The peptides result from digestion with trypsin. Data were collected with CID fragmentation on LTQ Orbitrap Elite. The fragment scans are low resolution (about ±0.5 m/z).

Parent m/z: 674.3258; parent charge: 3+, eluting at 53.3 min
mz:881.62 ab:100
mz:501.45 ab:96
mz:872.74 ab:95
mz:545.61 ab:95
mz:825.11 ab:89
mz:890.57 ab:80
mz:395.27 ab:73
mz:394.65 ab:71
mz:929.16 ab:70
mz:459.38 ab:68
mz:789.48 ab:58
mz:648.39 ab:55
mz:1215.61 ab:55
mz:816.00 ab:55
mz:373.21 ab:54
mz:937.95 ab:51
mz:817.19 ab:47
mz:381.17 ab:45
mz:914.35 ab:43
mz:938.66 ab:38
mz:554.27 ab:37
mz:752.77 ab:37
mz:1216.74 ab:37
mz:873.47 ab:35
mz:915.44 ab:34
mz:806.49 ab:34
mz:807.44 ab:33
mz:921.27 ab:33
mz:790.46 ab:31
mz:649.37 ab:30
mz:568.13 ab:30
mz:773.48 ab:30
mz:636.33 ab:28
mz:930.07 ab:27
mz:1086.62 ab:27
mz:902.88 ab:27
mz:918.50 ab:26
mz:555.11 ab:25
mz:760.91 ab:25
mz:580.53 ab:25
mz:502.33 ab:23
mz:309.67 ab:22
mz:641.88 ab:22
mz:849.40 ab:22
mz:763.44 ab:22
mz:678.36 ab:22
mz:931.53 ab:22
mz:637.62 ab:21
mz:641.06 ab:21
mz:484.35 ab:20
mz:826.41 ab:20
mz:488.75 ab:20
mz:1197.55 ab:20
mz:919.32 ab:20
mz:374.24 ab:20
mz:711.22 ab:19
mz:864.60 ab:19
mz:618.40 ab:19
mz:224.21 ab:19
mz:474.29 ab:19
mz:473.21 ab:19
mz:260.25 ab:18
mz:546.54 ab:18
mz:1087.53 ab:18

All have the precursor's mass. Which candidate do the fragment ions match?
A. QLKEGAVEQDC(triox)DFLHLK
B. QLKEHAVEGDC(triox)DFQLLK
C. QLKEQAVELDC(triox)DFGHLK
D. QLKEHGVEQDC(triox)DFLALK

QLKEHAVEGDC(triox)DFQLLK, labeled B. Matched ions (b and y): 6 for A, 17 for B, 6 for C and 8 for D.

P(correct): 0.90
Peak assignments: {"y2": 260.25, "y3": 373.21, "y4": 501.45, "y5": 648.39, "y6": 763.44, "y7": 914.35, "y9": 1086.62, "y10": 1215.61, "y14 2+": 826.41, "y15 2+": 890.57, "b5": 636.33, "b7": 806.49, "b10 2+": 554.27, "b13 2+": 760.91, "b14 2+": 825.11, "b15 2+": 881.62, "b16 2+": 937.95, "y4-NH3": 484.35, "b2-H2O": 224.21, "b5-H2O": 618.40, "b12-H2O 2+": 678.36, "y3 isotope": 374.24, "y4 isotope": 502.33, "y5 isotope": 649.37, "y9 isotope": 1087.53, "y10 isotope": 1216.74}